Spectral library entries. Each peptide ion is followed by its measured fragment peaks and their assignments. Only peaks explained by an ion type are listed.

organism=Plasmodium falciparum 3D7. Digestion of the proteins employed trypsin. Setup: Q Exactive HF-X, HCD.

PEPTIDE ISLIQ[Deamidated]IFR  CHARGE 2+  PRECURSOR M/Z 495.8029
Peak: 86.097 / 94.1 imm L/I
Peak: 173.129 / 56.5 a2
Peak: 175.119 / 18.0 y1
Peak: 183.113 / 22.0 b2-H2O
Peak: 199.181 / 17.3 int. LI-CO
Peak: 201.124 / 41.2 b2
Peak: 227.175 / 7.7 int. LI
Peak: 296.197 / 26.2 b3-H2O
Peak: 305.161 / 7.3 y2-NH3
Peak: 314.208 / 4.3 b3
Peak: 322.188 / 8.8 y2
Peak: 356.217 / 5.3 int. LIQ[Deamidated]
Peak: 418.250 / 7.2 y3-NH3
Peak: 435.273 / 25.1 y3
Peak: 546.304 / 3.0 y4-H2O
Peak: 564.316 / 51.4 y4
Peak: 677.400 / 100.0 y5
Peak: 790.485 / 73.9 y6
Assignment confidence: 0.99

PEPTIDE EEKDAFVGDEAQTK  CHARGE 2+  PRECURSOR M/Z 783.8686
Peak: 129.103 / 100.0 y1-H2O
Peak: 130.086 / 12.5 y1-NH3
Peak: 147.113 / 12.5 y1
Peak: 244.131 / 11.8 int. KD
Peak: 248.161 / 21.1 y2
Peak: 447.250 / 14.2 y4
Peak: 484.208 / 21.3 b4-H2O
Peak: 555.244 / 16.8 b5-H2O
Peak: 573.253 / 15.3 b5
Peak: 576.309 / 14.3 y5
Peak: 691.323 / 8.8 y6
Peak: 748.350 / 53.2 y7
Peak: 847.414 / 31.1 y8
Peak: 994.484 / 26.4 y9
Peak: 1065.518 / 14.9 y10
Peak: 1180.562 / 18.5 y11
Assignment confidence: 0.99